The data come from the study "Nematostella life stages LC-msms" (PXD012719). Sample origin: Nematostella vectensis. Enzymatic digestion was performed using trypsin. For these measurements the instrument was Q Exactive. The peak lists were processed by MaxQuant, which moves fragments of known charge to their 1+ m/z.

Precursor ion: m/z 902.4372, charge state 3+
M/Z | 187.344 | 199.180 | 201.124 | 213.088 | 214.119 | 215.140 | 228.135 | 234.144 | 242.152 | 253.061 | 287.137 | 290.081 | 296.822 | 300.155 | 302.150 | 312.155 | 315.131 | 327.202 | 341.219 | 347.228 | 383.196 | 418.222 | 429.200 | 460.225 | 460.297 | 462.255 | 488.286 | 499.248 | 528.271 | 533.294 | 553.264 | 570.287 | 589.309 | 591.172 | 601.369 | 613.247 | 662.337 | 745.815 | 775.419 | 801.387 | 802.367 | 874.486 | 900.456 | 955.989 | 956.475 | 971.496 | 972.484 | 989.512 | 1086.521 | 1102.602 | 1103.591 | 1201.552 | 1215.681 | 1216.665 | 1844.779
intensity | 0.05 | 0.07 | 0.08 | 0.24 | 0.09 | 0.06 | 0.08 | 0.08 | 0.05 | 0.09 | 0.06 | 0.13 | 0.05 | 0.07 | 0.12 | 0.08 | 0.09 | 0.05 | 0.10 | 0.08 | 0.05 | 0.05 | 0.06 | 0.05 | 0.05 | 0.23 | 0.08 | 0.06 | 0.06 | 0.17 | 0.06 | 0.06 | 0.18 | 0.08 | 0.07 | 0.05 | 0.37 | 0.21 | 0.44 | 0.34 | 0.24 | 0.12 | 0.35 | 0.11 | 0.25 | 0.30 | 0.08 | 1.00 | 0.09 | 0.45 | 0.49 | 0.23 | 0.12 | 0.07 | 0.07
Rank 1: GLRDFPDVADDC[Carbamidomethyl]ELIDVIEADLSK
Confidence in the match: 0.99
PTMs: carbamidomethylation on C12
Chemical formula: C116H185N29O43S
Calculated mass: 2704.2902 Da
Precursor mass error: -0.2 ppm
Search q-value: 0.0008
Organism: Nematostella vectensis
Neutral mass: 2704.290 Da
Residues whose order the peaks leave open: G1-F5, P6-D7, C12-E13, S23-K24
Fragment assignments:
y9 989.51
y10 1102.60
y7 775.42
y6 662.34
b8 900.46
b7 801.39
b9 971.50
internal PD 213.09
b11 1201.55
y4 462.26
b13^2 745.82
b5 589.31
y5 533.29
internal C[Carbamidomethyl]E 290.08
y8 874.49
y11 1215.68
b10 1086.52
y9-NH3 972.48
y2 234.14
internal LS 201.12
internal PDV 312.16
y3 347.23
internal ADL 300.16
internal IEAD 429.20
internal PDVADD 613.25